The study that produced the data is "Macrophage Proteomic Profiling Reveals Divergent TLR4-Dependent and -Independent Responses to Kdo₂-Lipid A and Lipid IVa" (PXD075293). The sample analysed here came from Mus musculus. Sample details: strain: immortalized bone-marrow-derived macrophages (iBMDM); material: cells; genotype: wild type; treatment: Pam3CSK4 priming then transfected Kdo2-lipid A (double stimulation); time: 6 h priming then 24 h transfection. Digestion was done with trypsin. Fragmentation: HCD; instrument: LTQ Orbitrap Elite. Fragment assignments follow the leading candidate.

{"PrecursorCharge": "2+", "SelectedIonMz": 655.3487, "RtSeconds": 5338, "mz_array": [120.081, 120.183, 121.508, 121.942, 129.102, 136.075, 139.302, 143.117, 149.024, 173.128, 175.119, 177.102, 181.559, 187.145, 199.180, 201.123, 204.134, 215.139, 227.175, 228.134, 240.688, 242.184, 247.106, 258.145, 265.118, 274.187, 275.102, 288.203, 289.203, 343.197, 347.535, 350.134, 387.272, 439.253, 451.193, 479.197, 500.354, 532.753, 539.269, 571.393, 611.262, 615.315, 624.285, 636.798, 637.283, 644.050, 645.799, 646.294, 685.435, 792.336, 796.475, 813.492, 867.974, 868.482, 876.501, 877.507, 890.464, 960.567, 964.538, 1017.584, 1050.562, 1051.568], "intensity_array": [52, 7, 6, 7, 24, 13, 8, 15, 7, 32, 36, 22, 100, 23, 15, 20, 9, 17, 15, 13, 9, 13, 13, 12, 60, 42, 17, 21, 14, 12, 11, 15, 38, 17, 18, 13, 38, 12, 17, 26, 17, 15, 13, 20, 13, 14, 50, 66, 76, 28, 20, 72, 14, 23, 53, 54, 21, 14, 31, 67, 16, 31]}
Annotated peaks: 175.119 y1 | 274.187 y2 | 387.272 y3 | 500.354 y4 | 571.393 y5 | 685.435 y6 | 813.492 y7 | 960.567 y8 | 1017.584 y9 | 350.134 b3 | 796.475 y7-NH3 | 275.102 b2-H2O | 479.197 b4-H2O | 792.336 b7-H2O | 265.118 a2 | 120.081 Imm-F | 136.075 Imm-Y
Leading candidate: EYGFQNAILVR
Confidence: low
Next best: EYGFQNALIVR - low
The I/L forms fit the peaks equally well.